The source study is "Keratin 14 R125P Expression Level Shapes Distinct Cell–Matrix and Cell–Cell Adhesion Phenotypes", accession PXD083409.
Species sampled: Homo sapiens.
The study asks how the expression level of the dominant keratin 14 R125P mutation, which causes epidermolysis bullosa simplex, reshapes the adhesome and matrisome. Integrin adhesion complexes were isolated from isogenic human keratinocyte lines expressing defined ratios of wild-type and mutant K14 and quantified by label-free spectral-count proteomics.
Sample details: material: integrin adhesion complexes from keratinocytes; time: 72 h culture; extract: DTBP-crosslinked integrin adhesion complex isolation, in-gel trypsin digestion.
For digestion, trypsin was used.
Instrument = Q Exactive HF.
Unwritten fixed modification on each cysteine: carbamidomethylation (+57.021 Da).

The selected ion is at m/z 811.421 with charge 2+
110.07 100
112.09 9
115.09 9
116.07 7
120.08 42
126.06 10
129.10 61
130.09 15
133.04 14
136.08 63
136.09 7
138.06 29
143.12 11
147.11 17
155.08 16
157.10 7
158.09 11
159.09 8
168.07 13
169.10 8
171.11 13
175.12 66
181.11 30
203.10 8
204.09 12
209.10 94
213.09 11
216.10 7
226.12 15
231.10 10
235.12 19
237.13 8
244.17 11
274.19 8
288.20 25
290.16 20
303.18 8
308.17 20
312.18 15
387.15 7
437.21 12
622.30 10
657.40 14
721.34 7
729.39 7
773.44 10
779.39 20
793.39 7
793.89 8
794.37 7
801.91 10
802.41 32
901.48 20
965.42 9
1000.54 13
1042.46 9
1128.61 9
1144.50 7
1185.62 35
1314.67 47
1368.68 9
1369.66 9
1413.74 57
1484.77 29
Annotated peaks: 175.12 = y1 | 288.20 = y2 | 657.40 = y6 | 901.48 = y8 | 1000.54 = y9 | 1128.61 = y10 | 1185.62 = y11 | 1314.67 = y12 | 1413.74 = y13 | 1484.77 = y14 | 209.10 = b2 | 308.17 = b3 | 437.21 = b4 | 622.30 = b6 | 965.42 = b9 | 158.09 = y1-17 | 290.16 = b3-18 | 181.11 = a2 | 802.41 = precursor-18^2 | 129.10 = VG-28 internal | 143.12 = AV-28 internal | 157.10 = VG internal | 171.11 = AV internal | 110.07 = Imm-H | 112.09 = Imm-R-17
Hits:
- HAVEGQVEDVVGNLR (prob. 0.99)
Mods: none
Calculated monoisotopic mass: 1620.8220 Da
Explained intensity: 60%
From protein: Laminin subunit beta-3 (LAMB3, Q13751)
Neutral mass: 1620.827 Da
Peptide ends: one end was not made by the enzyme